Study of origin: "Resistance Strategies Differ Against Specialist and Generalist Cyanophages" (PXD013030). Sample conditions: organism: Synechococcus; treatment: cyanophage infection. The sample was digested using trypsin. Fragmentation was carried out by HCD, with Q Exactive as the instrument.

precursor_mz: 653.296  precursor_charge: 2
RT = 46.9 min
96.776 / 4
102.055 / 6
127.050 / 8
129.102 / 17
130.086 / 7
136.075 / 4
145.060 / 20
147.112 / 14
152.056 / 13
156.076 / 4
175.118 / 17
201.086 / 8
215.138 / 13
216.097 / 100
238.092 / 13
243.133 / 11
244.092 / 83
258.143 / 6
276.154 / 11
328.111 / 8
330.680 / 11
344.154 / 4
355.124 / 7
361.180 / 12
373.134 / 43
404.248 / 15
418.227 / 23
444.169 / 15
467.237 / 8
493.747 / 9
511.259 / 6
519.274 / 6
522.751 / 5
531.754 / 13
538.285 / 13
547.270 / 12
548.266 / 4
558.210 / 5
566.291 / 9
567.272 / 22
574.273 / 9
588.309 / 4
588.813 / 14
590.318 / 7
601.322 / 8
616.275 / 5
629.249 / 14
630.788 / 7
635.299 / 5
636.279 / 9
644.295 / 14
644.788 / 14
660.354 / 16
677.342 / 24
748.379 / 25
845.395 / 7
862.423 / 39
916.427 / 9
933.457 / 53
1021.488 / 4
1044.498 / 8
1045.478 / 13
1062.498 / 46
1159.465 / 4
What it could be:
#1 (cam)-DAEANASADKEK: likely
#2 D(cam)AEANASADKEK: long shot
Observed mass: 1304.577 Da
Fragment annotation (top candidate): 147.112 is y1 | 276.154 is y2 | 404.248 is y3 | 519.274 is y4 | 677.342 is y6 | 748.379 is y7 | 862.423 is y8 | 933.457 is y9 | 467.237 is y9^2 | 1062.498 is y10 | 531.754 is y10^2 | 567.272 is y11^2 | 244.092 is b2 | 373.134 is b3 | 444.169 is b4 | 558.210 is b5 | 629.249 is b6 | 129.102 is y1-18 | 130.086 is y1-17 | 258.143 is y2-18 | 845.395 is y8-17 | 916.427 is y9-17 | 1044.498 is y10-18 | 1045.478 is y10-17 | 522.751 is y10-18^2 | 355.124 is b3-18 | 145.060 is a1 | 216.097 is a2 | 644.295 is p-18^2 | 644.788 is p-17^2 | 201.086 is AE internal | 344.154 is ANAS internal | 102.055 is imm. E